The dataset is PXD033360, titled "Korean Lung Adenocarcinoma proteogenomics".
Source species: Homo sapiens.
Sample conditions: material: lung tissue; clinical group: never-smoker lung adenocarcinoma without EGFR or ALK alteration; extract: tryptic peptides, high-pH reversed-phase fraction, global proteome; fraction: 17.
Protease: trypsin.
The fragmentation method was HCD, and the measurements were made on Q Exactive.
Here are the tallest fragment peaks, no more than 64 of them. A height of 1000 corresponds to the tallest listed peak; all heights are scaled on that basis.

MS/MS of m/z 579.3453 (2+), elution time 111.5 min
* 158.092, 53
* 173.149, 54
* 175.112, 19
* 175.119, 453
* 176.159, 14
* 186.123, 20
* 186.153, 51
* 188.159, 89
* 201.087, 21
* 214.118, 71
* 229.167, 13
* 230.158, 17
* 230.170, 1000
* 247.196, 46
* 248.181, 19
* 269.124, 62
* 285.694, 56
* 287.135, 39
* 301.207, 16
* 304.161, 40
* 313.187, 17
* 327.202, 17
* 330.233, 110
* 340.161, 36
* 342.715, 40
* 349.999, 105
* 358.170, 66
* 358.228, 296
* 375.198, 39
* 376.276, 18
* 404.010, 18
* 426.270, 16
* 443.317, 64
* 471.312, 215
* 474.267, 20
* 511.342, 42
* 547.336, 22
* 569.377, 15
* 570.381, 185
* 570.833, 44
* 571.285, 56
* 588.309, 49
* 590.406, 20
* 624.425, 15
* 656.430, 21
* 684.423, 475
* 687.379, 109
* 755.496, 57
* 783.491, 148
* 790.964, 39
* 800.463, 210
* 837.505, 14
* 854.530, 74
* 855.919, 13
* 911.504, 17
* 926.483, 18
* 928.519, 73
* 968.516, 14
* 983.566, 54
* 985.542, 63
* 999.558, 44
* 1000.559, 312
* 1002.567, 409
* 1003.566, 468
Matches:
#1 [+229.1629]-QLVNVAER | 99%
Mods: a TMT 6/10/11-plex tag on the N-terminus
Chemical formula: C47[13C]4H89N14[15N]O15
Monoisotopic mass: 1156.6767 Da
Precursor mass error: -0.6 ppm
Share of listed intensity explained: 64%
Bond coverage: 7 of 7
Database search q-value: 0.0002
Source protein: Collagen alpha-6(VI) chain (COL6A6, A6NMZ7)
Protein positions: 1374-1381
Species: Homo sapiens
Precursor neutral mass: 1156.676 Da
Residues whose order the peaks leave open: none
Peak assignments:
- 175.12: y1
- 304.16: y2
- 375.20: y3
- 474.27: y4
- 588.31: y5
- 687.38: y6
- 800.46: y7
- 358.23: b1
- 471.31: b2
- 570.38: b3
- 684.42: b4
- 783.49: b5
- 854.53: b6
- 983.57: b7
- 158.09: y1-NH3
- 287.14: y2-NH3
- 358.17: y3-NH3
- 571.29: y5-NH3
- 837.51: b6-NH3
- 330.23: a1
- 443.32: a2
- 656.43: a4
- 755.50: a5
- 570.83: prec-NH3++
- 186.12: internal VN-CO
- 201.09: internal AE
- 214.12: internal VN
- 313.19: internal VNV
- 327.20: internal LVN
- 426.27: internal LVNV
- 230.17: whole tag